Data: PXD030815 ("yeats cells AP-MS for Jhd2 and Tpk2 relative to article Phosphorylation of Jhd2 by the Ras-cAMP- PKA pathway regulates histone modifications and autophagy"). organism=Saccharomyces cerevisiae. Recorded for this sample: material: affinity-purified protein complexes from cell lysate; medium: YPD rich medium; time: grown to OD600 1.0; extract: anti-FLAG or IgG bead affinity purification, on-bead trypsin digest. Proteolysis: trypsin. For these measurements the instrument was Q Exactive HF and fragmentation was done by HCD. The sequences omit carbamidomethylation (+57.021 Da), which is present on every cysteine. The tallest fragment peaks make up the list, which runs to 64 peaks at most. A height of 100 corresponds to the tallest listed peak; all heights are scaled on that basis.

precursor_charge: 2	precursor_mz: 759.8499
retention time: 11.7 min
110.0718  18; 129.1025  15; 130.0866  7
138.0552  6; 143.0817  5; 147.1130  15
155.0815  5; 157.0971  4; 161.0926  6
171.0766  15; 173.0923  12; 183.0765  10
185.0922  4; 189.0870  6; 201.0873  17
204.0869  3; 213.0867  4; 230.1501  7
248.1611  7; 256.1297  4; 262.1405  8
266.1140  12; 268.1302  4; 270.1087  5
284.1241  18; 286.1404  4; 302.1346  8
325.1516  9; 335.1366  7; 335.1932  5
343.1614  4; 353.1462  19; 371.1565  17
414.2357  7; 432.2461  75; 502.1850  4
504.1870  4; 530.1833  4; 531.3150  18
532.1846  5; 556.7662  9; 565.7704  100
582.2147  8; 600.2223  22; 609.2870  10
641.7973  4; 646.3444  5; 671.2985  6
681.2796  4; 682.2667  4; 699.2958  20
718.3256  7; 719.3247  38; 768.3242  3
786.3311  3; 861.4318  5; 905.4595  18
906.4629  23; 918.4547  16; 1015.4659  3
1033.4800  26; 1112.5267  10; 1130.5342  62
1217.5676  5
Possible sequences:
* EATSPN(+0.98)GTNDVPSTK	99%
Modified residues: deamidation on N6
Chemical formula: C61H99N17O28
Theoretical neutral mass: 1517.6845 Da
Matched intensity: 66%
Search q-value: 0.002
Taxon: Saccharomyces cerevisiae
Precursor neutral mass: 1517.685 Da
Residues whose order the peaks leave open: E1-A2, T8-N9
Fragment assignments: 147.1130: y1, 248.1611: y2, 335.1932: y3, 432.2461: y4, 531.3150: y5, 646.3444: y6, 861.4318: y8, 918.4547: y9, 1033.4800: y10, 1130.5342: y11, 565.7704: y11++, 1217.5676: y12, 609.2870: y12++, 201.0873: b2, 302.1346: b3, 129.1025: y1-H2O, 130.0866: y1-NH3, 230.1501: y2-H2O, 414.2357: y4-H2O, 1015.4659: y10-H2O, 1112.5267: y11-H2O, 556.7662: y11-H2O++, 183.0765: b2-H2O, 284.1241: b3-H2O, 371.1565: b4-H2O, 173.0923: a2, 157.0971: int. SP-CO, 161.0926: int. TS-CO, 171.0766: int. TS-H2O, 185.0922: int. SP, 189.0870: int. TS, 213.0867: int. PN(+0.98), 268.1302: int. TSP-H2O, 270.1087: int. PN(+0.98)G, 286.1404: int. TSP